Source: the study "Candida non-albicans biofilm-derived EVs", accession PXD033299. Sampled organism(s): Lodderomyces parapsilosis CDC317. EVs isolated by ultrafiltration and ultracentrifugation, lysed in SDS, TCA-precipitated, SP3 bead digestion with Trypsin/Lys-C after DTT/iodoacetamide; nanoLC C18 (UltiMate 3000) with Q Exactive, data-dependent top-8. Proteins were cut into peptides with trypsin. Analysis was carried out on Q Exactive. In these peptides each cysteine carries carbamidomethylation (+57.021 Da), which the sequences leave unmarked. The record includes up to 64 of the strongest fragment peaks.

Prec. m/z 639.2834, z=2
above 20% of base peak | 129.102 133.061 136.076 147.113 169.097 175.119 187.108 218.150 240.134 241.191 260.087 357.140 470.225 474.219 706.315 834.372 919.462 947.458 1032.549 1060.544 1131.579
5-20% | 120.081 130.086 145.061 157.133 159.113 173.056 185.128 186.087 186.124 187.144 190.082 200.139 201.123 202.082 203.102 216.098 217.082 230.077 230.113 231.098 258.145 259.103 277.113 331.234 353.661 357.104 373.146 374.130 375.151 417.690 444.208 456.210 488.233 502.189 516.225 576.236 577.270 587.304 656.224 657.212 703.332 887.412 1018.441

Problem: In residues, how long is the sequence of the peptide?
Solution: The peptide has 13 residues.

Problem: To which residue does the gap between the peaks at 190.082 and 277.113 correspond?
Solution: It works out to 87.031, which fits serine (S) (residue mass 87.032).

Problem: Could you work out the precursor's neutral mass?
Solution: Taking the proton mass 1.00728 off the m/z and then multiplying by 2 gives 1276.552 Da.

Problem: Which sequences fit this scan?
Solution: VSASEIDNANSGN (prob. 0.99)

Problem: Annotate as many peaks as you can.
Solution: [(133.061, "y1"), (190.082, "y2"), (277.113, "y3"), (576.236, "y6"), (187.108, "b2"), (258.145, "b3"), (474.219, "b5"), (587.304, "b6"), (887.412, "b9"), (173.056, "y2-NH3"), (259.103, "y3-H2O"), (260.087, "y3-NH3"), (373.146, "y4-H2O"), (374.130, "y4-NH3"), (169.097, "b2-H2O"), (240.134, "b3-H2O"), (456.210, "b5-H2O"), (159.113, "a2"), (375.151, "int SASE")]

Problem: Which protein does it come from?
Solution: Opaque-phase-specific protein OP4 (CPAR2_801850, G8BBX0, Candida parapsilosis), residues 295 to 307.